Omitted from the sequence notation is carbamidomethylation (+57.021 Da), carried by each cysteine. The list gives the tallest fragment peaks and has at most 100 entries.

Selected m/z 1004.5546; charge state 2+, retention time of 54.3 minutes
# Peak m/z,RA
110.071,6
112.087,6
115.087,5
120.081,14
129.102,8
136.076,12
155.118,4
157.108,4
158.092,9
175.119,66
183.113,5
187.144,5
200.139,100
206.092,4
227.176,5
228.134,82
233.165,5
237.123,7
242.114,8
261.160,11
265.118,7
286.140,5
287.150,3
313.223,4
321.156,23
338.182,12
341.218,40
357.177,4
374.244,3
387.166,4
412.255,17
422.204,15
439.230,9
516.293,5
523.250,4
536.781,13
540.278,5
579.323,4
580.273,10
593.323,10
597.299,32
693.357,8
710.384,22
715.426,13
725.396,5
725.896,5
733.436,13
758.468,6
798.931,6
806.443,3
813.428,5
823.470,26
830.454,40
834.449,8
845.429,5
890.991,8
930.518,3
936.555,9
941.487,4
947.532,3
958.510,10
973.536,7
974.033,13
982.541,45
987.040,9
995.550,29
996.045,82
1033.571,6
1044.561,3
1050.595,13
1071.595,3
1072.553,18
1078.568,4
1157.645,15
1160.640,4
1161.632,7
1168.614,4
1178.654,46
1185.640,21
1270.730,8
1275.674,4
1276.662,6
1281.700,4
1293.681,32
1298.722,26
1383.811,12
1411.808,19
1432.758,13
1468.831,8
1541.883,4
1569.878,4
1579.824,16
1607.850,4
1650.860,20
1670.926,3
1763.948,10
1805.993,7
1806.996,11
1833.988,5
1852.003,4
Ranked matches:
- NILAFRDQNILLGTTYR, 99%
Elemental formula: C90H146N26O26; Monoisotopic mass: 2007.0902 Da; Error: +2.2 ppm; Cleavages seen: 16 of 16; Taxon: Homo sapiens
Peak annotations: 200.139 is a2 | 996.045 is p-NH3(2+) | 228.134 is b2 | 175.119 is y1 | 1178.654 is y10 | 341.218 is b3 | 830.454 is b7 | 597.299 is y5 | 1293.681 is y11 | 995.550 is p-H2O(2+) | 1298.722 is b11 | 823.470 is y7 | 321.156 is y2-NH3 | 710.384 is y6 | 1185.640 is b10 | 1650.860 is y14-NH3 | 1411.808 is b12 | 1072.553 is b9 | 412.255 is b4 | 1579.824 is y13-NH3 | 422.204 is y3-NH3 | 1157.645 is a10 | 120.081 is Imm-F | 536.781 is b9(2+) | 1050.595 is y9 | 715.426 is b6 | 1432.758 is y12-NH3 | 1383.811 is a12 | 136.076 is Imm-Y | 338.182 is y2 | 1806.996 is a16 13C | 593.323 is b10(2+) | 958.510 is b8 | 1763.948 is y15-NH3 | 580.273 is y5-NH3 | 936.555 is y8 | 158.092 is y1-NH3 | 439.230 is y3 | 1468.831 is b13 | 834.449 is y14(2+) | 890.991 is y15(2+) | 1270.730 is a11 | 693.357 is y6-NH3 | 265.118 is internal TY | 1805.993 is a16 | 237.123 is internal TY-CO | 1161.632 is y10-NH3 | 1033.571 is y9-NH3 | 112.087 is Imm-R-NH3 | 1276.662 is y11-NH3 | 798.931 is y13(2+) | 540.278 is y4 | 227.176 is internal IL | 1833.988 is b16 | 725.896 is y12(2+) 13C | 813.428 is b7-NH3 | 725.396 is y12(2+) | 523.250 is y4-NH3 | 941.487 is b8-NH3 | 1168.614 is b10-NH3 | 157.108 is y1-H2O | 1541.883 is a14 | 1569.878 is b14 | 1281.700 is b11-NH3 | 1275.674 is y11-H2O | 313.223 is a3 | 1160.640 is y10-H2O | 947.532 is y16(2+) | 1670.926 is b15 | 930.518 is a8 | 1044.561 is a9 | 806.443 is y7-NH3

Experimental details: The biological source of the sample is Homo sapiens. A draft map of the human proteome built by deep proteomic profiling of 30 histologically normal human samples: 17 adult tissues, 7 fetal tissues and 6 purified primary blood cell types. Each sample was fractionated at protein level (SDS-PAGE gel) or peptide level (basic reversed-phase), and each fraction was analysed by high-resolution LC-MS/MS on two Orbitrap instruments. Experimental condition: clinical group: histologically normal; time: fetal; material: testis; extract: SDS-PAGE gel protein fractionation; method: gel fractionation, LTQ Orbitrap Velos; fraction: 02. The sample was digested using trypsin. Acquired with HCD fragmentation.